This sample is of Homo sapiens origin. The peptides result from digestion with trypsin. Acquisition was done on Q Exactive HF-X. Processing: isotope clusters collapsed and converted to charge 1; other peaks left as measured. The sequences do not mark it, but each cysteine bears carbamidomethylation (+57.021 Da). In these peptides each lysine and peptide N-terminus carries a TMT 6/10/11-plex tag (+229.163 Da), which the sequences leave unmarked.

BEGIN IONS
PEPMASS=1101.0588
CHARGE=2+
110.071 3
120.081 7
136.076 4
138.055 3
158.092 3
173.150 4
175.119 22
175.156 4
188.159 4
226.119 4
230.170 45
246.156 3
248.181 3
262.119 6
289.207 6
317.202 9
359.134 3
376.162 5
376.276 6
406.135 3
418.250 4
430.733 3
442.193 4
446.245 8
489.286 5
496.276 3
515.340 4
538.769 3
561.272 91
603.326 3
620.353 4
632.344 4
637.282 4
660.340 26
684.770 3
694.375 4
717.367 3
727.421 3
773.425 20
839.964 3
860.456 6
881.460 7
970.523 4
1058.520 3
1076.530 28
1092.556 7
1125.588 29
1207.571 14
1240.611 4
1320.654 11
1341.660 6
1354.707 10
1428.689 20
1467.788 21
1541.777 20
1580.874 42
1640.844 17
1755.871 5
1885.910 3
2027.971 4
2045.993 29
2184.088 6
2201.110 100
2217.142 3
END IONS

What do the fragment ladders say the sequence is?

The precursor has m/z 1101.0588 and charge 2+, which gives a neutral mass of 2200.103 Da.

y series, C-terminal end first, starting from the mass of water plus a proton (19.018):
y1 175.119: +156.101 = R
y2 246.156: +71.037 = A
y? 620.353: +374.197 = residues not identified by this step
y? 881.460: +261.107 = a gap, perhaps F + N
y? 1125.588: +244.128 = a gap, perhaps F + P, or L/I + M
y? 1240.611: +115.023 = D
y? 1341.660: +101.049 = T
y? 1428.689: +87.029 = S
y? 1541.777: +113.088 = L/I
y? 1640.844: +99.067 = V
y? 1755.871: +115.027 = D
MH+ exceeds the last y ion by 445.24, corresponding to a gap, perhaps D + T, or E + S, after taking off the terminal +229.16

b series, read from the N-terminus, starting from a proton (1.007):
b1 317.202: +316.195 = S with the terminal +229.16
b2 446.245: +129.043 = E
b3 561.272: +115.027 = D
b4 660.340: +99.068 = V
b5 773.425: +113.085 = L/I
b6 860.456: +87.031 = S
b8 1076.530: +216.074 = a gap, perhaps D + T, or E + S
b9 1207.571: +131.041 = M
b10 1320.654: +113.083 = L/I

These singly charged ions give only part of the sequence: SEDVLSTDML{261.107}{374.197}AR. L stands for leucine or isoleucine, which have the same mass.

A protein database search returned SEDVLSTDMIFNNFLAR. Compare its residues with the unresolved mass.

261.107 Da is FN, whose residues add up to 261.111.
374.197 Da is NFL, whose residues add up to 374.195.
The whole peptide comes to 2200.104 Da, against 2200.103 measured.

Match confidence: near certain
Peak annotations: immonium F (120.08) | y1-NH3 (158.09) | y1 (175.12) | intact tag (230.17) | y2 (246.16) | internal FN (262.12) | a1 (289.21) | b1 (317.20) | internal FNN (376.16) | a2 (418.25) | b2 (446.25) | y4-NH3 (489.29) | b3 (561.27) | y5-NH3 (603.33) | y5 (620.35) | a4 (632.34) | b4 (660.34) | y6-NH3 (717.37) | b5 (773.43) | b6 (860.46) | y7 (881.46) | b8-H2O (1058.52) | b8 (1076.53) | y9 (1125.59) | b9 (1207.57) | y10 (1240.61) | b10 (1320.65) | y11 (1341.66) | y12 (1428.69) | y13 (1541.78) | y14 (1640.84) | y15 (1755.87) | parent (2201.11)